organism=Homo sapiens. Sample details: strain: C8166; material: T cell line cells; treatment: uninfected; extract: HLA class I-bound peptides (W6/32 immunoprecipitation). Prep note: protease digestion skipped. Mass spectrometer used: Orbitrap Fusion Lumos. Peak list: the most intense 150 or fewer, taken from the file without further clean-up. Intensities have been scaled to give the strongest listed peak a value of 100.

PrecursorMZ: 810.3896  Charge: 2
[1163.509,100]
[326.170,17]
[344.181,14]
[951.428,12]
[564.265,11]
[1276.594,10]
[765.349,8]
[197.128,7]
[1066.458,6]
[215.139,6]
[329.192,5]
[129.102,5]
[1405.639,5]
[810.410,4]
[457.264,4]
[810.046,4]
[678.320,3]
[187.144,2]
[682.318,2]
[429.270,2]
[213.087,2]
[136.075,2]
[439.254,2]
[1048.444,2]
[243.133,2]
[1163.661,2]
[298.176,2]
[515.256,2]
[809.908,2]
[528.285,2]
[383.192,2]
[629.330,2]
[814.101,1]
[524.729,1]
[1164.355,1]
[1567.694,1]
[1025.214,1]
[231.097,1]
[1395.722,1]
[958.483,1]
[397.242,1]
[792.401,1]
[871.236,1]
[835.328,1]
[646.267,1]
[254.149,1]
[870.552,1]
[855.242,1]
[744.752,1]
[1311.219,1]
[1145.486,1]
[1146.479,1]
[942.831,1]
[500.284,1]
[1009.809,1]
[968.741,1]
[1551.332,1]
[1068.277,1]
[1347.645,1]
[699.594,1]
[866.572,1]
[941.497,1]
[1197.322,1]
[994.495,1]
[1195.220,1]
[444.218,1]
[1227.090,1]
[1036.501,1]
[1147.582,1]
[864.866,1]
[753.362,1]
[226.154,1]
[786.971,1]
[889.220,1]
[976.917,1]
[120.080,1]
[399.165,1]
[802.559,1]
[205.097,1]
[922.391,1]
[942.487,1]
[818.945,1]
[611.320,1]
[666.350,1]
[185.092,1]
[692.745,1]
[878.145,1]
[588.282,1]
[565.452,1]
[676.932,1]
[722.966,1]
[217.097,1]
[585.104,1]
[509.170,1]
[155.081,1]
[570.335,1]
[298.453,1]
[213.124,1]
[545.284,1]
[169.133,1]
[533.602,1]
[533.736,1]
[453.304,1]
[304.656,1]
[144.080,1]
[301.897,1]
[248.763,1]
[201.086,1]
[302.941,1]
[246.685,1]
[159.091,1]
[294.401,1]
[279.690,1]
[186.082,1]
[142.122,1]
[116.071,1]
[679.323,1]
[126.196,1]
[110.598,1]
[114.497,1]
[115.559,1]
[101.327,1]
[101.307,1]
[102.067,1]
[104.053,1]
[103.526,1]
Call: LTELPDWSYADGRP
ID confidence: confident
Elemental formula: C73H106N18O24
Error: +1.2 ppm
Bond coverage: 11 of 13
From protein: Large ribosomal subunit protein mL52 (MRPL52, Q86TS9)
Observed mass: 1618.765 Da
What each peak is:
- 116.07: y1
- 136.08: imm Y
- 159.09: imm W
- 185.09: int. PD-CO
- 187.14: a2
- 197.13: b2-H2O
- 213.09: int. PD
- 215.14: b2
- 231.10: int. TE
- 243.13: int. EL
- 326.17: b3-H2O
- 329.19: y3
- 344.18: b3
- 399.17: int. PDW
- 429.27: a4
- 439.25: b4-H2O
- 444.22: y4
- 457.26: b4
- 515.26: y5
- 524.73: y9-H2O++
- 533.74: y9++
- 678.32: y6
- 679.32: y6 isotope
- 765.35: y7
- 951.43: y8
- 1048.44: y9-H2O
- 1066.46: y9
- 1163.51: y10
- 1276.59: y11
- 1405.64: y12